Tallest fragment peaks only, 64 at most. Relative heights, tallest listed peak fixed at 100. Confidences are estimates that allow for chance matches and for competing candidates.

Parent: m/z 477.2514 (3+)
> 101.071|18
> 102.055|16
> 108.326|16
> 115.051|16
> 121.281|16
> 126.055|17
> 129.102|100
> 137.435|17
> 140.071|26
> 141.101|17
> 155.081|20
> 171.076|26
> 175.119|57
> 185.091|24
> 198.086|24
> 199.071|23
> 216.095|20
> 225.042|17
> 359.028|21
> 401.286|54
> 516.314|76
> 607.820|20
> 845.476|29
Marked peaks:
101.071  a1
155.081  internal PG
175.119  y1
185.091  internal SP
198.086  b2-H2O
199.071  b2-NH3
216.095  b2
401.286  y3
516.314  y4
607.820  y10++
845.476  y6
Sequence: QSPGSQSK[+114.0429]DLLR [probable]
Mods: a diglycine remnant of ubiquitin on K8
Calculated monoisotopic mass: 1428.7321 Da
Mass error: +0.2 ppm
Explained intensity: 54%
Backbone bonds with an ion: 5 of 11
Protein match: G2/M phase-specific E3 ubiquitin-protein ligase (G2E3, Q7L622)
Species: Homo sapiens
Order not fixed by the main ion series: Q1-S2, P3-Q6, S7-K8

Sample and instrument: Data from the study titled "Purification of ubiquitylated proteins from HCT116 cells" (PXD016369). The specimen is from Homo sapiens. Sample conditions: strain: HCT116; material: cells; health: colon carcinoma; treatment: untreated; dose: 0 M; time: 0 min; extract: di-Gly peptide enrichment of TUBE-captured ubiquitylated proteins. Cleaved with trypsin. Instrument used: Q Exactive.